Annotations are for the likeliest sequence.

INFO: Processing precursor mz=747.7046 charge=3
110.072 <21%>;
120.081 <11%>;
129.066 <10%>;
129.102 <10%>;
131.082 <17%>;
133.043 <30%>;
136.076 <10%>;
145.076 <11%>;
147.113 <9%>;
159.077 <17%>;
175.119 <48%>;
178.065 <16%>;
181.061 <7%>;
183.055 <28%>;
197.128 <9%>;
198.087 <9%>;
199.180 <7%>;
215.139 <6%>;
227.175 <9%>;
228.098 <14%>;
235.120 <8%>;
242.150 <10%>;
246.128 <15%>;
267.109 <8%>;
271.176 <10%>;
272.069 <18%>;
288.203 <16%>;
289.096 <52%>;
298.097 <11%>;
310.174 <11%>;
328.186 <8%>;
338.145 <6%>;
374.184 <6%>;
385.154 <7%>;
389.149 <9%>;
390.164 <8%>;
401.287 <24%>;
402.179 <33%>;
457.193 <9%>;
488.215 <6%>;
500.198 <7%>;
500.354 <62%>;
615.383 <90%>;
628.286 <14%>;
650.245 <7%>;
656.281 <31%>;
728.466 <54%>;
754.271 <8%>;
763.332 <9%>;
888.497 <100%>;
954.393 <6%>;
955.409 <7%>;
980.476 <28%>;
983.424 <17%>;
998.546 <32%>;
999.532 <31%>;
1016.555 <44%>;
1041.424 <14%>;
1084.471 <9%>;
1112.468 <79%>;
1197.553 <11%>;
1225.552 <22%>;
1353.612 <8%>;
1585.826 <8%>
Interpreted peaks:
m/z 888.497: y7
m/z 615.383: y5
m/z 1112.468: b10
m/z 500.354: y4
m/z 728.466: y6
m/z 289.096: int(QC(+57.02))
m/z 175.119: y1
m/z 1016.555: y8
m/z 402.179: int(IQC(+57.02))
m/z 998.546: y8-H2O
m/z 656.281: b6
m/z 999.532: y8-NH3
m/z 133.043: imm. C(cam)
m/z 401.287: y3
m/z 1225.552: b11
m/z 110.072: imm. H
m/z 983.424: b9
m/z 131.082: a2
m/z 159.077: b2
m/z 288.203: y2
m/z 628.286: a6
m/z 228.098: b3-H2O
m/z 1197.553: a11
m/z 298.097: int(C(+57.02)H)
m/z 271.176: y2-NH3
m/z 242.150: int(IQ)
m/z 457.193: int(PTEE)
m/z 389.149: int(C(+57.02)ID)
m/z 1084.471: a10
m/z 227.175: int(IL)
m/z 328.186: int(IDV)
m/z 1353.612: b12
m/z 235.120: int(HP)
m/z 1585.826: y13
m/z 199.180: int(IL-CO)
m/z 488.215: int(C(+57.02)IDV)
Interpretation: ASSLC(+57.02)HPTEEIQC(+57.02)IDVILR (confidence 99%)
Modified residues: carbamidomethylation on C5 and carbamidomethylation on C13; Monoisotopic mass: 2240.0929 Da; Neutral mass: 2240.092 Da; Order taken from the database: A1-S2, S3-H6, P7-E9

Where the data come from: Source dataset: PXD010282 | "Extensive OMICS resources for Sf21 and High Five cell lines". Organisms in this study: Spodoptera frugiperda and Trichoplusia ni. The sample: strain: Sf21; material: cells; extract: tryptic peptides, high pH reversed-phase prefractionated; method: MaxQuant Andromeda peak list, HCD FTMS. Cleavage enzyme: trypsin. Fragment m/z values are singly charged equivalents where a charge could be assigned, and as recorded otherwise.